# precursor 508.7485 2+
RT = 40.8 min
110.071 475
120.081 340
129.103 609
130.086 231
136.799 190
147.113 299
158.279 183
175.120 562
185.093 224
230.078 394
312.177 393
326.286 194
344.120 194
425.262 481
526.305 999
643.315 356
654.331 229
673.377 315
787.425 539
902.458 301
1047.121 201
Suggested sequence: NDNFTIHR [almost certain]
Modified residues: none; Molecular formula: C43H65N15O14; Monoisotopic mass: 1015.4835 Da; Bonds covered: 7 of 7; Termini: one end was not made by the enzyme; Residues whose order the peaks leave open: none
Matched peaks: 110.071 Imm-H; 120.081 Imm-F; 175.120 y1; 230.078 b2; 312.177 y2; 344.120 b3; 425.262 y3; 526.305 y4; 673.377 y5; 787.425 y6; 902.458 y7

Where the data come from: organism=Mus musculus. Protease used: trypsin. Note that the data were acquired on Orbitrap Exploris 480 with HCD fragmentation.